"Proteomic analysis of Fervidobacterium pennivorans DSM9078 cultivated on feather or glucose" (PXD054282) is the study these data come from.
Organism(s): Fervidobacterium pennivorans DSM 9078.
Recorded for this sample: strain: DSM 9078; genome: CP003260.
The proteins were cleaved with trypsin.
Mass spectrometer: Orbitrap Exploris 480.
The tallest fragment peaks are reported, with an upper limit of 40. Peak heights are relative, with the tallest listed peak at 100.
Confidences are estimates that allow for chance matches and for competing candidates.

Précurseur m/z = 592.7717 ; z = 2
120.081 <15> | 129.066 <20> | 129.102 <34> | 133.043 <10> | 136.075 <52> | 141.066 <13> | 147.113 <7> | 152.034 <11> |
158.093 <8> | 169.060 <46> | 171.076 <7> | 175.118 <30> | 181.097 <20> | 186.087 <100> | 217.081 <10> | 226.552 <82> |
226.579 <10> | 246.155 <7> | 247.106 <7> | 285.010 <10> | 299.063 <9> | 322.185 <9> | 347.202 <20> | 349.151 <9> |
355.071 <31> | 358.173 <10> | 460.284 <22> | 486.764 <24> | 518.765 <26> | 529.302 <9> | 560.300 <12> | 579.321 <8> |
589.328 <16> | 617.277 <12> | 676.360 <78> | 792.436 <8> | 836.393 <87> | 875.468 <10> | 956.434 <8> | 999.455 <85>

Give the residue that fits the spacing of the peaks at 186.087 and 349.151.
The distance between the peaks is 163.064, which fits the residue mass of tyrosine (Y), 163.063.

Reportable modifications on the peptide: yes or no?
Yes. Modification entry: carbamidomethylation on C4.

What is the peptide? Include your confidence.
{"GQYC[Carbamidomethyl]SEITAR": 0.99}

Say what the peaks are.
b2 186.087
y7 836.393
y8 999.455
y6 676.360
Imm-Y 136.075
b2-NH3 169.060
y1 175.118
y4 460.284
y3 347.202
y5 589.328
Imm-C(cam) 133.043
internal-SE 217.081
b3 349.151
a2 158.093
y2 246.155

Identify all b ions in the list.
b2 and b3.

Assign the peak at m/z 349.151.
m/z 349.151 corresponds to b3, i.e. the first 3 residues (GQY), charge 1+.